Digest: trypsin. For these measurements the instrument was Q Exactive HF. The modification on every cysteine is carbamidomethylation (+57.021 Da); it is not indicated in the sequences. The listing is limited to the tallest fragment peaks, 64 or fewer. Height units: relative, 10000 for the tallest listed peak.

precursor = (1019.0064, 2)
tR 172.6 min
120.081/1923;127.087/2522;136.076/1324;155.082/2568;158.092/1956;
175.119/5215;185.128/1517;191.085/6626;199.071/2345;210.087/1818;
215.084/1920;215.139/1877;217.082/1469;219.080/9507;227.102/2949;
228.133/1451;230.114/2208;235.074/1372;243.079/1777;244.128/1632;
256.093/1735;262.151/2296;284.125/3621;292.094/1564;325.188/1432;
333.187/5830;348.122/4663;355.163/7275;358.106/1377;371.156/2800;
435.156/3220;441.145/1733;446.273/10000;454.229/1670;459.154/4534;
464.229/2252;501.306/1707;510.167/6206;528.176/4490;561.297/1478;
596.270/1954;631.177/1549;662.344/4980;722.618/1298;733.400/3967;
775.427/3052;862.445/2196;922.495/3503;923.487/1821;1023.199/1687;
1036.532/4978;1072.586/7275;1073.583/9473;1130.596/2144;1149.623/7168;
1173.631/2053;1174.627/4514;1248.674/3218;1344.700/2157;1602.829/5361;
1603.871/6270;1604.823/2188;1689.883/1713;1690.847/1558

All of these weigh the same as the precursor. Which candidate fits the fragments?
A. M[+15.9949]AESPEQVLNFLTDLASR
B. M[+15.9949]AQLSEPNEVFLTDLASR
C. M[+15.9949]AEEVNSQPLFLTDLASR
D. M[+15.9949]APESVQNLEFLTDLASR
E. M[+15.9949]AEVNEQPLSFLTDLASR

M[+15.9949]AESPEQVLNFLTDLASR (A). Matching b and y ions: 16 for A, 10 for B, 11 for C, 9 for D and 11 for E.

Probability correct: 0.99
What each peak is: y1 = 175.119, y2 = 262.151, y3 = 333.187, y4 = 446.273, y5 = 561.297, y6 = 662.344, y7 = 775.427, y8 = 922.495, y9 = 1036.532, y10 = 1149.623, y11 = 1248.674, y14 = 1602.829, y15 = 1689.883, b2 = 219.080, b3 = 348.122, b4 = 435.156, y1-NH3 = 158.092, b2-CH4SO = 155.082, b3-CH4SO = 284.125, b4-CH4SO = 371.156, a2 = 191.085, int LA = 185.128, int ES-H2O = 199.071, int LT = 215.139, int ES = 217.082, int PE = 227.102, int QV = 228.133, int PEQ = 355.163, int PEQV = 454.229, imm(F) = 120.081